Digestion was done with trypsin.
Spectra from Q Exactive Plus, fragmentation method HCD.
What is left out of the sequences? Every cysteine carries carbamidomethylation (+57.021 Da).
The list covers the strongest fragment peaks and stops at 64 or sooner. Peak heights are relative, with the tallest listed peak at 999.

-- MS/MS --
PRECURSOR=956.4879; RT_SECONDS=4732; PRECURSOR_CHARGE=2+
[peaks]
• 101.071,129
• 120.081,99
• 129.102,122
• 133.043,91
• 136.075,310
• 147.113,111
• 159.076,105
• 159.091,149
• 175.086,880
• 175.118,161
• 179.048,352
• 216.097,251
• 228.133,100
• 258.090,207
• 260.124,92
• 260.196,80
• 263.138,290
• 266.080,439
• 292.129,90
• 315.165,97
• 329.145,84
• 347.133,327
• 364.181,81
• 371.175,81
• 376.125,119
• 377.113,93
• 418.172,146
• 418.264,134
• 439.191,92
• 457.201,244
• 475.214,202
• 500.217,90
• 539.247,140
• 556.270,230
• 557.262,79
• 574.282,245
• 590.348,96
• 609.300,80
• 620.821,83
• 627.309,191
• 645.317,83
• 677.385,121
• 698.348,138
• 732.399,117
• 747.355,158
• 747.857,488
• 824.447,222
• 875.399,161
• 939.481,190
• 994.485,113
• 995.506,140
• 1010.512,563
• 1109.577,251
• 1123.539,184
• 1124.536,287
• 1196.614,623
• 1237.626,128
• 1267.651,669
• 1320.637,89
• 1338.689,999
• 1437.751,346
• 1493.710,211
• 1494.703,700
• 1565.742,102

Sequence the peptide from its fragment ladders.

The 2+ precursor at m/z 956.4879 corresponds to a neutral mass of 1910.961 Da.

Series: y; read from: C-terminus; start: water plus a proton (19.018):
y1 147.113: +128.095 = K
y2 260.196: +113.083 = L/I
y4 418.264: +158.068 = a gap that may be A + S, or G + T (this step gives no order)
y6 590.348: +172.084 = a gap that may be A + T (this step gives no order)
y7 677.385: +87.037 = S
y8 824.447: +147.062 = F
y9 939.481: +115.034 = D
y10 1010.512: +71.031 = A
y11 1109.577: +99.065 = V
y12 1196.614: +87.037 = S
y13 1267.651: +71.037 = A
y14 1338.689: +71.038 = A
y15 1437.751: +99.062 = V
MH+ - last y ion: 474.22 = a stretch of undetermined residues

With a proton (1.007) as the starting point, the b ladder from the N-terminus reads:
b2 159.076: +158.069 = a gap that may be A + S, or G + T (this step gives no order)
b3 260.124: +101.048 = T
b5 475.214: +215.090 = a gap that may be N + T, or Q + S (this step gives no order)
b6 574.282: +99.068 = V
b7 645.317: +71.035 = A
b 1494.703: +849.386 = a stretch of undetermined residues

Result: [158.069]T[215.090]VAASVADFS[172.084][158.068]LK, incomplete where a mass is shown. Any L could be I.

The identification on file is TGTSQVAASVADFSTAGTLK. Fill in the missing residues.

- TG: calculated 158.069, observed 158.069
- SQ: calculated 215.091, observed 215.090
- TA: calculated 172.085, observed 172.084
- GT: calculated 158.069, observed 158.068
Whole peptide: calculated 1910.959 Da, measured 1910.961.

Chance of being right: 99%
Peak annotations:
- immonium Q, 101.07
- immonium F, 120.08
- y1-H2O, 129.10
- y1, 147.11
- b2, 159.08
- int SQ, 216.10
- int QV, 228.13
- b3, 260.12
- y2, 260.20
- int SQV, 315.17
- b4-H2O, 329.15
- y4, 418.26
- b5-H2O, 457.20
- b5, 475.21
- b6-H2O, 556.27
- b6, 574.28
- y6, 590.35
- b7-H2O, 627.31
- b7, 645.32
- y7, 677.39
- b8-H2O, 698.35
- y8, 824.45
- y9, 939.48
- y10, 1010.51
- y11, 1109.58
- y12, 1196.61
- y13, 1267.65
- y14, 1338.69
- y15, 1437.75
- b16, 1494.70